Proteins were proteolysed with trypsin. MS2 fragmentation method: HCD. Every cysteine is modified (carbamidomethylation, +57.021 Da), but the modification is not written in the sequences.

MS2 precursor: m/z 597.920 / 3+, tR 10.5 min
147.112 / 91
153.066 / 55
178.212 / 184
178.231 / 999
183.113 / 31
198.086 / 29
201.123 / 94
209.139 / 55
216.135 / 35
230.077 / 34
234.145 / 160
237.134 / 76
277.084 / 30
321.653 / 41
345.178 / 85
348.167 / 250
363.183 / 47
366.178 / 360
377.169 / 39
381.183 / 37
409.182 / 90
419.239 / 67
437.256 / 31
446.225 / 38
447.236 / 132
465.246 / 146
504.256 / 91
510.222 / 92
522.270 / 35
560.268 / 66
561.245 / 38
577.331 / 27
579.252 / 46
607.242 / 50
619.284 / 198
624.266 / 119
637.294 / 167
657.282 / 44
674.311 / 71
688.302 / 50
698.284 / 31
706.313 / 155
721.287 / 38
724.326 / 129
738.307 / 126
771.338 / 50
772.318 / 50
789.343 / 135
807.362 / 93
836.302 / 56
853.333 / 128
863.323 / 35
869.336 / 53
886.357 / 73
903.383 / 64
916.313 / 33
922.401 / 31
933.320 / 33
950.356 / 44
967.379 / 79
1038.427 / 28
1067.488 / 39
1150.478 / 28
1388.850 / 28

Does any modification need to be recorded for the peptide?
Yes, the following: oxidation on M13.

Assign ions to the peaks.
147.112 is y1+ | 234.145 is y2+ | 363.183 is y3+ | 510.222 is y4+ | 624.266 is y5+ | 738.307 is y6+ | 853.333 is y7+ | 967.379 is y8+ | 366.178 is b3+ | 465.246 is b4+ | 522.270 is b5+ | 637.294 is b6+ | 724.326 is b7+ | 216.135 is y2-H2O+ | 345.178 is y3-H2O+ | 446.225 is y4-CH4SO+ | 560.268 is y5-CH4SO+ | 607.242 is y5-NH3+ | 674.311 is y6-CH4SO+ | 721.287 is y6-NH3+ | 789.343 is y7-CH4SO+ | 836.302 is y7-NH3+ | 903.383 is y8-CH4SO+ | 950.356 is y8-NH3+ | 348.167 is b3-H2O+ | 447.236 is b4-H2O+ | 504.256 is b5-H2O+ | 619.284 is b6-H2O+ | 706.313 is b7-H2O+ | 807.362 is b8-H2O+ | 922.401 is b9-NH3+ | 1150.478 is b11-H2O+ | 201.123 is a2+ | 209.139 is int. VH-CO | 230.077 is int. ND | 237.134 is int. VH | 277.084 is int. M(+15.99)E | 409.182 is int. HVGD

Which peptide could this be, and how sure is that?
- EVHVGDSTNDNNM(+15.99)ESK | firm

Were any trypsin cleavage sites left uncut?
None were missed.

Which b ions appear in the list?
b3, b4, b5, b6 and b7.